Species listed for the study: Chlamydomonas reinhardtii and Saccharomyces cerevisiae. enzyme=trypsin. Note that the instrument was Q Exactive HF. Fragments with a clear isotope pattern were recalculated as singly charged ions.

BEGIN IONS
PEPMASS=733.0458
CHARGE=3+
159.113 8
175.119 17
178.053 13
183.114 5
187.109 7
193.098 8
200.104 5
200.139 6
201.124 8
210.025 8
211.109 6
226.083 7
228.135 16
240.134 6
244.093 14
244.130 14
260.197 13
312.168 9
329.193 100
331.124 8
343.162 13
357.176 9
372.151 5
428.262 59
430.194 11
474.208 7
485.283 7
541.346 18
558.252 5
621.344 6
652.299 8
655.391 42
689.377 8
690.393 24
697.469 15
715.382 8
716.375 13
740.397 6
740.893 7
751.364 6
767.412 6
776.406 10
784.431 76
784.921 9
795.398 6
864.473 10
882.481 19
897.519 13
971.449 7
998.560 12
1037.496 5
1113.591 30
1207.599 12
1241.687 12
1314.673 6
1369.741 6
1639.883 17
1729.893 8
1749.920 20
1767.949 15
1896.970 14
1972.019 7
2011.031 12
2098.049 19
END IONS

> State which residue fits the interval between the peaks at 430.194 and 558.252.
The distance between the peaks is 128.058, which fits the residue mass of glutamine (Q), 128.059.

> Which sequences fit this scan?
* VSNEQAAQQKDTIENIVPGR - 0.99

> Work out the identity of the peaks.
* 175.119 = y1
* 329.193 = y3
* 428.262 = y4
* 541.346 = y5
* 655.391 = y6
* 784.431 = y7
* 897.519 = y8
* 998.560 = y9
* 1113.591 = y10
* 1241.687 = y11
* 621.344 = y11^2
* 1369.741 = y12
* 784.921 = y14^2
* 1639.883 = y15
* 1767.949 = y16
* 1896.970 = y17
* 2011.031 = y18
* 2098.049 = y19
* 187.109 = b2
* 430.194 = b4
* 558.252 = b5
* 312.168 = y3-NH3
* 767.412 = y7-NH3
* 740.397 = y13-H2O^2
* 740.893 = y13-NH3^2
* 776.406 = y14-NH3^2
* 1749.920 = y16-H2O
* 159.113 = a2
* 200.104 = int(QA)
* 200.139 = int(NI-CO)
* 226.083 = int(NE-H2O)
* 228.135 = int(NI)
* 244.093 = int(NE)
* 244.130 = int(KD)
* 331.124 = int(SNE)
* 357.176 = int(IEN)
* 372.151 = int(NEQ)

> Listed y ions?
y1, y3, y4, y5, y6, y7, y8, y9, y10, y11, y12, y14, y15, y16, y17, y18 and y19.

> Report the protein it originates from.
rRNA biogenesis protein RRP5 (RRP5, Q05022, Saccharomyces cerevisiae), residues 677 to 696.

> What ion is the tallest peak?
For m/z 329.193, the assignment is y3: the last 3 residues (PGR), charge 1+.

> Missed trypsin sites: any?
1, namely after K10.